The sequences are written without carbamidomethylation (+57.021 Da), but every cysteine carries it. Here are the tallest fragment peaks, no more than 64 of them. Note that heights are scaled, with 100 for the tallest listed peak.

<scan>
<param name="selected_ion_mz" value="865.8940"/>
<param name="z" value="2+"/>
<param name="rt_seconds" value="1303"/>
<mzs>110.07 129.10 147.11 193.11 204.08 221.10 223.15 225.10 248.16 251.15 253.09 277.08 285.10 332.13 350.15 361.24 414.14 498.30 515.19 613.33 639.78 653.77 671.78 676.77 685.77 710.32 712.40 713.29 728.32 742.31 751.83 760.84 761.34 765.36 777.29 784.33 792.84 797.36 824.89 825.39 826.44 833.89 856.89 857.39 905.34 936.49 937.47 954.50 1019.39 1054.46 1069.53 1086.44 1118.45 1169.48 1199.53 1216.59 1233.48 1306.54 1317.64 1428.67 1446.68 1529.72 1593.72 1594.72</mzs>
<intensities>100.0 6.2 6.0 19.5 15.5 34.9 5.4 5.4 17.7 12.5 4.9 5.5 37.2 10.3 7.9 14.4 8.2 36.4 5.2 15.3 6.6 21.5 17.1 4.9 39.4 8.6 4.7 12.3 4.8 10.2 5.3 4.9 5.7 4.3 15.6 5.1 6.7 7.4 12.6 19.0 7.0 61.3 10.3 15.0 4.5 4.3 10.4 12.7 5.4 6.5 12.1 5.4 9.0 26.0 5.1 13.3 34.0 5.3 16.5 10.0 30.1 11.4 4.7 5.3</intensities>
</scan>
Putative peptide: HM[+15.9949]ETFDQNVDHITK
ID confidence: confident
Error: +0.3 ppm
Matched intensity: 82%
From protein: Dystrophin (DMD, P11532)
Residues: 1680-1693
Precursor neutral mass: 1729.773 Da
Peak identities: y1 = 147.11, y2 = 248.16, y3 = 361.24, y4 = 498.30, y5 = 613.33, y6 = 712.40, y7 = 826.44, y8 = 954.50, y9 = 1069.53, y10 = 1216.59, y11 = 1317.64, y12 = 1446.68, y13 = 1593.72, y13++ = 797.36, b2 = 285.10, b3 = 414.14, b4 = 515.19, b6 = 777.29, b7 = 905.34, b8 = 1019.39, b9 = 1118.45, b10 = 1233.48, b11++ = 685.77, b12++ = 742.31, b13++ = 792.84, y1-H2O = 129.10, y8-H2O = 936.49, y8-NH3 = 937.47, y12-H2O = 1428.67, y13-CH4SO = 1529.72, y13-CH4SO++ = 765.36, b2-CH4SO = 221.10, b3-CH4SO = 350.15, b6-CH4SO = 713.29, b9-CH4SO = 1054.46, b10-CH4SO = 1169.48, b11-CH4SO = 1306.54, b11-H2O++ = 676.77, b13-NH3++ = 784.33, prec-CH4SO++ = 833.89, prec-H2O++ = 856.89, prec-NH3++ = 857.39, int HI-CO = 223.15, int DH-CO = 225.10, int HI = 251.15, int DH = 253.09, int M[+15.9949]E = 277.08, Imm-H = 110.07, y13 M+1 = 1594.72

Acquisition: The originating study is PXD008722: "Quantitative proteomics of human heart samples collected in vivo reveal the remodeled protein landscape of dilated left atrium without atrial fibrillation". The sample was sourced from Homo sapiens. Deep label-free proteomics of cardiac biopsies taken during mitral valve surgery from patients with mitral valve regurgitation and dilated left atrium but no atrial fibrillation, comparing right atrium, left atrium and left ventricle. These runs cover only right atrial biopsies from three individuals, each pre-fractionated into 12 high-pH fractions. Conditions of this sample: material: right atrium biopsy; clinical group: mitral valve regurgitation; fraction: 11. Proteolytic enzyme: trypsin. Spectra from Q Exactive, fragmentation method HCD.